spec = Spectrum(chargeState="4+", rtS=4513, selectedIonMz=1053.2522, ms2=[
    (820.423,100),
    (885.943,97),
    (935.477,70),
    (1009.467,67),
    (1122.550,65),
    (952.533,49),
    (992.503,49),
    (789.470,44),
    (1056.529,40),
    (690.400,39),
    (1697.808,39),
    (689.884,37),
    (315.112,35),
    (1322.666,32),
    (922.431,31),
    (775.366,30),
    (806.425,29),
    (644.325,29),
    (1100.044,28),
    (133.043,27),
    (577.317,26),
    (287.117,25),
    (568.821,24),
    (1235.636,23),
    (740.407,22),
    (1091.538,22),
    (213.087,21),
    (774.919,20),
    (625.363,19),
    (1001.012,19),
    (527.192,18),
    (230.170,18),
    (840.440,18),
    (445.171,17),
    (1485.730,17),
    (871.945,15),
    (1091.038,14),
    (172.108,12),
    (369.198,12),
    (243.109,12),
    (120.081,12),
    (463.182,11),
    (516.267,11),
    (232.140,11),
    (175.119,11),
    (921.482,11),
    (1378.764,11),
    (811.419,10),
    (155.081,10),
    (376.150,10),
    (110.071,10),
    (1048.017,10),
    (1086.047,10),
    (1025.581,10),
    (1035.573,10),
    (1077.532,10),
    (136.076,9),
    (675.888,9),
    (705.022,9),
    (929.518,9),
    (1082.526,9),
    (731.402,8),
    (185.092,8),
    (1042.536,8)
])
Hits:
1. [TMT6plex]-GFSK[TMT6plex]EELETC[Carbamidomethyl]MVNQSPGC[Carbamidomethyl]PDYSILSFMGAFHGR (99%)
PTMs: a TMT 6/10/11-plex tag on the N-terminus, a TMT 6/10/11-plex tag on K4, carbamidomethylation on C10 and carbamidomethylation on C18; Chemical formula: C178[13C]8H283N45[15N]2O56S4; Mass error: -0.9 ppm; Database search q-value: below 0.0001; Protein's organism: Mus musculus; Neutral mass: 4208.980 Da; Order taken from the database: G1-E6, P16-C18, P19-D20, G28-A29
Ions assigned: {"y1": 175.119, "y2": 232.140, "y3": 369.198, "y4": 516.267, "y6": 644.325, "y7": 775.366, "y8": 922.431, "y9": 1009.467, "y10": 1122.550, "y11": 1235.636, "y12": 1322.666, "y13": 1485.730, "y15": 1697.808, "b6++": 568.821, "b7++": 625.363, "b8": 1378.764, "b8++": 689.884, "b9++": 740.407, "b10++": 820.423, "b11++": 885.943, "b12++": 935.477, "b13++": 992.503, "b14++": 1056.529, "b15++": 1100.044, "b9-H2O++": 731.402, "b10-H2O++": 811.419, "b14-NH3++": 1048.017, "b15-H2O++": 1091.038, "b15-NH3++": 1091.538, "int. PG": 155.081, "int. SP": 185.092, "int. PD": 213.087, "int. NQ": 243.109, "int. PGC[Carbamidomethyl]": 315.112, "int. PDY": 376.150, "int. PDYS": 463.182, "int. PGC[Carbamidomethyl]PD": 527.192, "imm H": 110.071, "imm F": 120.081, "imm C(cam)": 133.043, "imm Y": 136.076, "whole tag": 230.170}

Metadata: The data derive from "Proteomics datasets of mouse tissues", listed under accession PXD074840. Organism: Mus musculus. Conditions of this sample: strain: C57BL/6N; sex: male and female mixed in TMT set. The protein sample was treated with trypsin for digestion. The instrument was Orbitrap Exploris 240, and the fragmentation method was HCD.